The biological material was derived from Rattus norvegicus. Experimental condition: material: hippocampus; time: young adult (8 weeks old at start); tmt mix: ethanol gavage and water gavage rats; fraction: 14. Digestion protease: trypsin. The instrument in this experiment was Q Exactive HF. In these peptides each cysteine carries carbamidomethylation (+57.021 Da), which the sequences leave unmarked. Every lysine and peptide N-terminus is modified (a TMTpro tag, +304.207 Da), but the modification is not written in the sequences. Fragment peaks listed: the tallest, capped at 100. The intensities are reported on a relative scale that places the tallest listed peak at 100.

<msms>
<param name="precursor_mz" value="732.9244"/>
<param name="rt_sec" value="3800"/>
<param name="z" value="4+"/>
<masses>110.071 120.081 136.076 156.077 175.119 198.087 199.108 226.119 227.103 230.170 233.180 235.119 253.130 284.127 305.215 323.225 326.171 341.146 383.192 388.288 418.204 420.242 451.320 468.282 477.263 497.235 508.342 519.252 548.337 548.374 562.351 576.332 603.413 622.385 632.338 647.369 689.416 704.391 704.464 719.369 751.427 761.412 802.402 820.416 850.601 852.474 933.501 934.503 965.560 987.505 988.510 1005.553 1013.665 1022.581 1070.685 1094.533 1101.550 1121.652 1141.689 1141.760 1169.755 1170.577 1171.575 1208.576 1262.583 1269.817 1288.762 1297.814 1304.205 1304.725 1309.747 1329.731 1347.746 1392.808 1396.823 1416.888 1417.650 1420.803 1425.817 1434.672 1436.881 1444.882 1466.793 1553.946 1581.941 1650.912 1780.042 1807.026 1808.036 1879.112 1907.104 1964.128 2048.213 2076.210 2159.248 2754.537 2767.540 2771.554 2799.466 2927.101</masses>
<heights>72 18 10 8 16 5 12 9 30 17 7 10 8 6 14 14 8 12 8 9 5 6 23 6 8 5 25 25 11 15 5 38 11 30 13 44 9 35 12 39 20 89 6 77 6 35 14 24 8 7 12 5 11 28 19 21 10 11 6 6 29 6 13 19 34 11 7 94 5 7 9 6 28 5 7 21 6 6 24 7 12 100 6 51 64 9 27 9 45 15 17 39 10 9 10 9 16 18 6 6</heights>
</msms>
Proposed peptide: KLYGVQFHPEVGLTENGK (0.99)
Modified residues: only the fixed ones | Precursor error: -0.2 ppm | Share of listed intensity explained: 48% | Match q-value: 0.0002 | Source protein: GMP synthase [glutamine-hydrolyzing] (Gmps, Q4V7C6) | Protein's organism: Rattus norvegicus | Precursor neutral mass: 2927.668 Da | Residues whose order the peaks leave open: K1-L2, P9-E10
Marked peaks: 110.071 immonium H, 120.081 immonium F, 136.076 immonium Y, 305.215 cleaved tag, 326.171 internal PEV, 383.192 internal PEVG, 451.320 y1, 508.342 y2, 622.385 y3, 751.427 y4, 850.601 b2, 852.474 y5, 965.560 y6, 1005.553 y7-NH3, 1013.665 b3, 1022.581 y7, 1070.685 b4, 1121.652 y8, 1141.760 a5, 1169.755 b5, 1269.817 a6, 1297.814 b6, 1329.731 y10-H2O, 1347.746 y10, 1416.888 a7, 1444.882 b7, 1466.793 y11-H2O, 1553.946 a8, 1581.941 b8, 1780.042 a10, 1808.036 b10, 1879.112 a11, 1907.104 b11, 1964.128 b12